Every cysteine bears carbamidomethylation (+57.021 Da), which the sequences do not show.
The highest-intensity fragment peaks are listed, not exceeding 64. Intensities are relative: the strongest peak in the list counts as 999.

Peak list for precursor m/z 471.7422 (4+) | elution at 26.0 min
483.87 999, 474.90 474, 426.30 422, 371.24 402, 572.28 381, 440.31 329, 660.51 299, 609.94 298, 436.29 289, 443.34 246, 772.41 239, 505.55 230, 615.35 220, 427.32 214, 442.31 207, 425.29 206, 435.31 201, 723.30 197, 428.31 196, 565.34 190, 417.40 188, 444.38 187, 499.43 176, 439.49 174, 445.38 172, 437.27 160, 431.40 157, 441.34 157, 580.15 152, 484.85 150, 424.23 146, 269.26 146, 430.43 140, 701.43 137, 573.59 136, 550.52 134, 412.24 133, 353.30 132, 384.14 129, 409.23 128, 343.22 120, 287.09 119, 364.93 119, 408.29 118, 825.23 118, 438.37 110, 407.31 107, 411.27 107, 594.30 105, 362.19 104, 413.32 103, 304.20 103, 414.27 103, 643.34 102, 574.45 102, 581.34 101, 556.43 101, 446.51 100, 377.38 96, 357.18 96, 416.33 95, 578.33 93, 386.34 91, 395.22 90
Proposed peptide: RVDGHTGQDFRPATGAAK
Assignment confidence: firm, 99%
Lower-ranked matches: n/a
Calculated mass: 1882.9398 Da | Precursor mass error: -0.1 ppm | Intensity explained: 33% | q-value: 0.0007 | Taxon: Trypanosoma cruzi | Order taken from the database: R1-D3, G4-H5, F10-R11, P12-K18
Peak labels:
483.87: b9++
474.90: b9-H2O++
426.30: b8++
371.24: b3
660.51: y13++
609.94: y12++
615.35: y7
723.30: b7
565.34: b5
343.22: a3
411.27: b4-NH3
362.19: b7++

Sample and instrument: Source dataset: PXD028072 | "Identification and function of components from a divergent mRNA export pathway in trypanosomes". Species of origin: Trypanosoma cruzi Dm28c. Recorded for this sample: strain: Dm28c; genotype: wild type. For digestion, trypsin was used. Spectrometer: LTQ Orbitrap XL ETD. Fragments were measured at unit resolution, so match them within 0.5 m/z.